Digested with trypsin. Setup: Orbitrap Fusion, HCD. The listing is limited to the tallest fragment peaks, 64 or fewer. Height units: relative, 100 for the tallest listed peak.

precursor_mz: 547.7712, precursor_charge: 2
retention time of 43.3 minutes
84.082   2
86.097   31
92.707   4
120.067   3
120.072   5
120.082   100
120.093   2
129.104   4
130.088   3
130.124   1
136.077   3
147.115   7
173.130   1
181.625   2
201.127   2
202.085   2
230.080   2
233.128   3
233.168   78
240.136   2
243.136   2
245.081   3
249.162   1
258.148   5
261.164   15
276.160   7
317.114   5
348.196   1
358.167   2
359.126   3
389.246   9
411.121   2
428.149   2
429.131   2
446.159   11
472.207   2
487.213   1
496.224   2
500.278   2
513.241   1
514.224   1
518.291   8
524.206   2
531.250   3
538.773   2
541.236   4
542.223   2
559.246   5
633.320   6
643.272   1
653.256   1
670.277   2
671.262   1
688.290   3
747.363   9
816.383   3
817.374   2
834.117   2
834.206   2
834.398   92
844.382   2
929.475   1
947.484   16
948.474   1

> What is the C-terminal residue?
Lysine, i.e. K.

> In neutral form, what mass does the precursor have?
1093.528 Da; that is (m/z − 1.00728) times 2.

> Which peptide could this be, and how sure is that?
FLSNDELEK
Estimated probability: 0.99

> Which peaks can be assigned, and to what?
y1	147.12
y2	276.16
y3	389.25
y4	518.29
y5	633.32
y6	747.36
y7	834.40
y8	947.48
b2	261.16
b3	348.20
y1-18	129.10
y1-17	130.09
y2-18	258.15
y4-18	500.28
y7-18	816.38
y7-17	817.37
y8-18	929.48
a2	233.17
precursor-18^2	538.77
internal LS-28	173.13
internal LS	201.13
internal SN	202.09
internal ND	230.08
internal EL	243.14
internal DE	245.08
internal SND	317.11
internal DEL	358.17
internal NDE	359.13
internal SNDE	446.16
internal DELE	487.21
K-17 immonium	84.08
L/I immonium	86.10
F immonium	120.08

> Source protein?
GCN5-related N-acetyltransferase 5, chloroplastic (GNAT5, Q9LR91), residues 83 to 91 (other genes whose proteins hold it: 2).

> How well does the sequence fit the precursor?
By calculation the m/z is 547.7719, which means an error of -1.2 ppm.